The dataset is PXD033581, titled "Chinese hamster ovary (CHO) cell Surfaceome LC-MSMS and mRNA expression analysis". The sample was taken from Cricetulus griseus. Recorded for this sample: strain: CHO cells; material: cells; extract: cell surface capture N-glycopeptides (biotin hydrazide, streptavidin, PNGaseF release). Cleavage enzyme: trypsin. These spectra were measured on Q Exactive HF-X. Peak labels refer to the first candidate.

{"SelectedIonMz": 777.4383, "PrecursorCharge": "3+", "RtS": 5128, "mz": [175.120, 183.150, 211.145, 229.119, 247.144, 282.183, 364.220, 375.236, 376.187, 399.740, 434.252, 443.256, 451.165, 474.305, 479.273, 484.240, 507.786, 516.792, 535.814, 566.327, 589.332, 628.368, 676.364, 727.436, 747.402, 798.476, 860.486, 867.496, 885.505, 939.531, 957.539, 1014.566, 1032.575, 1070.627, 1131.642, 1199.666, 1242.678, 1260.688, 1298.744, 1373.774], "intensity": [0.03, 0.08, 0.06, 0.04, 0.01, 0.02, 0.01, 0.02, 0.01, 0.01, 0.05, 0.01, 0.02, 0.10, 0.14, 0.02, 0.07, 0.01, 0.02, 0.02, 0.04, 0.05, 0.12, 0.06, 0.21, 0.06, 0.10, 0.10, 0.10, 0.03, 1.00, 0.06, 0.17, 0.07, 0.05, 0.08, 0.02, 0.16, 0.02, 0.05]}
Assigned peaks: 175.12 = y1; 183.15 = internal LP-CO; 211.15 = internal LP; 229.12 = internal LN(+0.98); 247.14 = internal FV; 282.18 = internal PLA; 364.22 = b7 2+; 375.24 = y3; 376.19 = internal FVE; 399.74 = b8 2+; 434.25 = b9-H2O 2+; 443.26 = b9 2+; 474.31 = y4; 479.27 = y9 2+; 484.24 = internal PLASD; 507.79 = b10-H2O 2+; 516.79 = b10 2+; 535.81 = y10 2+; 566.33 = b11 2+; 589.33 = y5; 628.37 = b6; 676.36 = y6; 727.44 = b7; 747.40 = y7; 798.48 = b8; 860.49 = y8; 867.50 = b9-H2O; 885.51 = b9; 939.53 = y9-H2O; 957.54 = y9; 1014.57 = b10-H2O; 1032.58 = b10; 1070.63 = y10; 1131.64 = b11; 1199.67 = y11; 1242.68 = b12-H2O; 1260.69 = b12; 1298.74 = y12; 1373.77 = b13
Peptide call: KLN(+0.98)ASIVASFVELPLASDVSLR
Certainty: 0.90
Modifications: deamidation on N3
Formula: C105H176N26O33
Calculated monoisotopic mass: 2329.2893 Da
Precursor error: +1.6 ppm
Explained intensity: 99%
Backbone bonds with an ion: 15 of 21
Organism: Cricetulus griseus
Precursor neutral mass: 2329.293 Da